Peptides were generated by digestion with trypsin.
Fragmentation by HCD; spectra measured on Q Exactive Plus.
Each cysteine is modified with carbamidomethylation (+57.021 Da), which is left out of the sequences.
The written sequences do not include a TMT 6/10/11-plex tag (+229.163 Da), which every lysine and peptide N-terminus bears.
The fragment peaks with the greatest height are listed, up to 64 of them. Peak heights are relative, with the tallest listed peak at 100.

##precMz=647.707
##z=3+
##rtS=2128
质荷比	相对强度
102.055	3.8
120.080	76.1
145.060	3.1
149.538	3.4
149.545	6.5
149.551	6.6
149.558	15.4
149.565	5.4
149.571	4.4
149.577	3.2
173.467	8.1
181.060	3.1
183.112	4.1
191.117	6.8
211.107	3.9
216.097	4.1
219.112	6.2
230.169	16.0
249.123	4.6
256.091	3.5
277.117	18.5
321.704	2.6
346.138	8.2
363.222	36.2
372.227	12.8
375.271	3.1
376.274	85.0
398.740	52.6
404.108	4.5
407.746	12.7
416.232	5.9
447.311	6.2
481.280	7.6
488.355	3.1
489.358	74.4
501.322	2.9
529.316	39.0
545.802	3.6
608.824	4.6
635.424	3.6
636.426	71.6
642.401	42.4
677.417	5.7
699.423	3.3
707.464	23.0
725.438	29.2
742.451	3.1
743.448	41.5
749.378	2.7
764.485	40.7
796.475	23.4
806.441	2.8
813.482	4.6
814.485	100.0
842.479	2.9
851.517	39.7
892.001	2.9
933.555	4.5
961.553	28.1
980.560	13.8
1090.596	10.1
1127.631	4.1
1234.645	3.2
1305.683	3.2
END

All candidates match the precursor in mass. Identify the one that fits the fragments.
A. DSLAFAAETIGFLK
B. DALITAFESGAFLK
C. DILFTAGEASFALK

Candidate B: DALITAFESGAFLK.

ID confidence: 0.99
Marked peaks:
| m/z | ion |
|---|---|
| 376.274 | y1+ +K |
| 489.358 | y2+ +L |
| 636.426 | y3+ +F |
| 707.464 | y4+ +A |
| 764.485 | y5+ +G |
| 851.517 | y6+ +S |
| 980.560 | y7+ +E |
| 1127.631 | y8+ +F |
| 416.232 | b2+ +DA |
| 529.316 | b3+ +L |
| 642.401 | b4+ +I |
| 743.448 | b5+ +T |
| 814.485 | b6+ +A |
| 961.553 | b7+ +F |
| 1090.596 | b8+ +E |
| 1234.645 | b10+ +SG |
| 1305.683 | b11+ +A |
| 725.438 | b5-H2O+ |
| 796.475 | b6-H2O+ |
| 501.322 | a3+ |
| 933.555 | a7+ |
| 145.060 | int(SG) |
| 191.117 | int(AF-CO) |
| 216.097 | int(SGA) |
| 219.112 | int(AF) |
| 249.123 | int(FE-CO) |
| 277.117 | int(FE) |
| 102.055 | Imm-E |
| 120.080 | Imm-F |
| 230.169 | whole tag |